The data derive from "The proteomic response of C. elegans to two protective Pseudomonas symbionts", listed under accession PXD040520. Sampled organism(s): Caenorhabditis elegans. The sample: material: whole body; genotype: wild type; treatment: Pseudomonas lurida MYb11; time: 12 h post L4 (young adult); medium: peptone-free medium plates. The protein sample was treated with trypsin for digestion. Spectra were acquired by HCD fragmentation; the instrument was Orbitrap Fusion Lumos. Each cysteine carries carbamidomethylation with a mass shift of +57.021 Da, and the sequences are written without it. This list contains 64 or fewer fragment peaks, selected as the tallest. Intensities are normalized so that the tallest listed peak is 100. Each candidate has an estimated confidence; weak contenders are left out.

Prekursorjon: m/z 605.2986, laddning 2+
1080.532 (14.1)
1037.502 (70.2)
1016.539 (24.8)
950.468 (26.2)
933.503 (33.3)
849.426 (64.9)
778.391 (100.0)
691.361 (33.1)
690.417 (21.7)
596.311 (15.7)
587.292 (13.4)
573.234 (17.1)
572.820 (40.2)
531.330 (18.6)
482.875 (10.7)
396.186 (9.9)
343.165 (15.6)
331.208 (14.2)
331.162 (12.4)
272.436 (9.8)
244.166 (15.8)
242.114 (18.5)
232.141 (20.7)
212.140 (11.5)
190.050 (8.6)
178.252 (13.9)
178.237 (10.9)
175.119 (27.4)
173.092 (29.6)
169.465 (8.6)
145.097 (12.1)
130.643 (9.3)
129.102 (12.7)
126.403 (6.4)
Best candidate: ATSTASCSIVGR 99%
Formula: C47H84N16O19S | Theoretical neutral mass: 1208.5819 Da | Explained intensity: 58% | Cleavages seen: 9 of 11 | Order not shown by the fragments: A1-T2, S8-I9
Assigned peaks:
175.12  y1 +R
232.14  y2 +G
331.21  y3 +V
531.33  y5 +SI
691.36  y6 +C
778.39  y7 +S
849.43  y8 +A
950.47  y9 +T
1037.50  y10 +S
173.09  b2 +AT
242.11  b3-H2O
343.17  b4-H2O
145.10  a2